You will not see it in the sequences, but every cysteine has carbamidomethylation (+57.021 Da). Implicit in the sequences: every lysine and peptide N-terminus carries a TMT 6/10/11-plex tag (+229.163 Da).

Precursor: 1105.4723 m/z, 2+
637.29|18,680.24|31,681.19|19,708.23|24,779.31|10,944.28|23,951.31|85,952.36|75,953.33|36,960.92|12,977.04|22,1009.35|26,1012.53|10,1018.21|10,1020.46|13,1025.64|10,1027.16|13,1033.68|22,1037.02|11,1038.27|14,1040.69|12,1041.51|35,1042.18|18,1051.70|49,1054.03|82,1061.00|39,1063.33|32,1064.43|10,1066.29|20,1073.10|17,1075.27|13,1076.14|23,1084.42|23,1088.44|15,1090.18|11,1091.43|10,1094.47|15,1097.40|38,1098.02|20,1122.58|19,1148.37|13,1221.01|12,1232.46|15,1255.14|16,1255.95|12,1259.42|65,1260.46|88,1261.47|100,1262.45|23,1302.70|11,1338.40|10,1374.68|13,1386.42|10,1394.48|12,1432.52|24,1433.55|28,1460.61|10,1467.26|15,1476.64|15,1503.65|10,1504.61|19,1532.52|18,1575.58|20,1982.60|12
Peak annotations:
680.24	y(4)
1012.53	y(7) +TCA
1259.42	y(9) +SC
1374.68	y(10) +D
637.29	b(3) +CSC
708.23	b(4) +A
779.31	b(5) +A
951.31	b(7) +GD
1038.27	b(8) +S
1020.46	b(8)-18
1097.40	p-17^2+
First choice: CSCAAGDSCTCAGSCK (confidence 99%)
Chemical formula: C77[13C]8H142N24[15N]2O32S5
Theoretical neutral mass: 2208.9096 Da
Precursor mass error: +9.2 ppm
Explained intensity: 21%
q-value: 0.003
Protein's organism: Homo sapiens
Observed mass: 2208.930 Da
Termini: one end was not made by the enzyme
Residues the ladder does not order: C1-C3, T10-A12, G13-K16

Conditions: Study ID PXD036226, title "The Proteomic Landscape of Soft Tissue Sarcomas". The sample comes from Homo sapiens. Experimental condition: material: formalin-fixed paraffin-embedded tumour tissue; clinical group: soft tissue sarcoma; mixed: 10 sarcoma patient samples plus pooled reference; fraction: high-pH fraction 05. Digestion protease: trypsin. Peptides were fragmented with CID and the spectra were recorded on Orbitrap Fusion Lumos. Fragments were measured at unit resolution, so match them within 0.5 m/z.